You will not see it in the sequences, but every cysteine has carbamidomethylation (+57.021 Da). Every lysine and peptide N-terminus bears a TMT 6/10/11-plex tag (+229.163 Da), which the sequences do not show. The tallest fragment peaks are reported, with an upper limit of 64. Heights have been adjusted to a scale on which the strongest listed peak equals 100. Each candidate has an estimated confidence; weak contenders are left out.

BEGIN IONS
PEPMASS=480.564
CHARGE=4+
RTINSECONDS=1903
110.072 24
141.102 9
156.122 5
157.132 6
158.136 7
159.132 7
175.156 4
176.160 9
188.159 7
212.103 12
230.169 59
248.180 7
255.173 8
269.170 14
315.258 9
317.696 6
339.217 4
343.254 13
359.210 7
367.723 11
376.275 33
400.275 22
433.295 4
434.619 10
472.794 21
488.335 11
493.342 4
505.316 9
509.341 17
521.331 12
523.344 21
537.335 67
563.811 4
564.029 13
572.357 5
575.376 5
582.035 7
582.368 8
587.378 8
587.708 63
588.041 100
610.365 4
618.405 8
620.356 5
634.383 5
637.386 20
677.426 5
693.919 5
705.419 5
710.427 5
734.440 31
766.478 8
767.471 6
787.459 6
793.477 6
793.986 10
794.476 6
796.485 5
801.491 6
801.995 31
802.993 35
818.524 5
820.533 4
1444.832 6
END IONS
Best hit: IKEDKLEK
Match probability: 90%
Runners-up: LKEDKLEK (10%)
Leucine and isoleucine cannot be told apart here.
Modifications: only the fixed ones
Elemental formula: C76[13C]16H159N15[15N]4O23
Monoisotopic mass: 1918.2274 Da
Explained intensity: 27%
Bonds covered: 6 of 7
Order not fixed by the main ion series: E3-D4
Marked peaks (first sequence): 230.169 [intact tag], 315.258 [a1], 343.254 [b1], 376.275 [y1], 434.619 [b5^3+], 472.794 [b4^2+], 488.335 [y4^2+], 505.316 [y2], 537.335 [y5-17^2+], 610.365 [y6^2+], 618.405 [y3]
Probable second peptide in the scan: IGHPAPNFK (3+), giving 400.275 [b2], 523.344 [y2], 634.383 [b4], 637.386 [y3], 705.419 [b5], 734.440 [y4]

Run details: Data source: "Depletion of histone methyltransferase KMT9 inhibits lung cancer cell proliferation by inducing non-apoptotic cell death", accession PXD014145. The sample material stems from Homo sapiens. Conditions of this sample: strain: A549; material: cells; time: 3 days after transfection; medium: DMEM with 10% fetal calf serum; mixed conditions: siControl and siKMT9alpha knock-down, 4 replicates each. Proteins were digested with trypsin. Acquisition details: instrument Q Exactive, fragmentation HCD.